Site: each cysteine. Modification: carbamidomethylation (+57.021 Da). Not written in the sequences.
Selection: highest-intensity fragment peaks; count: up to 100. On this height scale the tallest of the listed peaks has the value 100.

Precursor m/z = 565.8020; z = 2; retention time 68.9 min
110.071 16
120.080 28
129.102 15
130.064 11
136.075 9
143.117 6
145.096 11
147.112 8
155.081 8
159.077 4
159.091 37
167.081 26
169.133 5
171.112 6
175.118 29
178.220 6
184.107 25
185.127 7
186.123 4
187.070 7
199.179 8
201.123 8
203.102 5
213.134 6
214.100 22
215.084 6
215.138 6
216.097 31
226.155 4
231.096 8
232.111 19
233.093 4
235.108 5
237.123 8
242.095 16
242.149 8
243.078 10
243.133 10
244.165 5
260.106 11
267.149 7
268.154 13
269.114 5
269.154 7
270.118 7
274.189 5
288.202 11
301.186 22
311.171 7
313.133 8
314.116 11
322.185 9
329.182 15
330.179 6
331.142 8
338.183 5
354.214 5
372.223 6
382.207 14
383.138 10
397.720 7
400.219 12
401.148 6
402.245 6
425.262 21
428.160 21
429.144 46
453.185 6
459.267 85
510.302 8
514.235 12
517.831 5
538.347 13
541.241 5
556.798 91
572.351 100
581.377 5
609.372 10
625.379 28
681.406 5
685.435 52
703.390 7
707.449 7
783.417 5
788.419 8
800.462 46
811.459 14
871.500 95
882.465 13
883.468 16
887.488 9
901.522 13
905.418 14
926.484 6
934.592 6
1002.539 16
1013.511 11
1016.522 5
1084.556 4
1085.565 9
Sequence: QMADILGQVR
Confidence in the match: 99%
PTMs: none; Elemental formula: C47H83N15O15S; Monoisotopic mass: 1129.5914 Da; Mass error: -1.7 ppm; Matched intensity: 47%; Cleavages seen: 9 of 9; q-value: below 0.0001; Neutral mass: 1129.589 Da; Residues the ladder does not order: none
Annotated peaks:
ion	m/z
internal LG-CO	143.117
internal AD-CO	159.077
internal LG	171.112
y1	175.118
internal AD	187.070
a2	232.111
b2-H2O	242.095
b2-NH3	243.078
b2	260.106
y2	274.189
b3-H2O	313.133
b3-NH3	314.116
b3	331.142
y3	402.245
b4-H2O	428.160
b4-NH3	429.144
y4	459.267
b5-H2O	541.241
precursor-H2O²⁺	556.798
y5	572.351
y6	685.435
y7	800.462
y8	871.500
y9	1002.539

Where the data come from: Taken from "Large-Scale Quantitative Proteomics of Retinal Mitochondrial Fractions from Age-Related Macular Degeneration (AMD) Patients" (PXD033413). Source species: Homo sapiens. The sample: material: retinal pigment epithelium, organelle-enriched fraction; clinical group: no AMD (Minnesota Grading System stage 1). The protease here was trypsin. Mass spectrometer used: Orbitrap Fusion Lumos.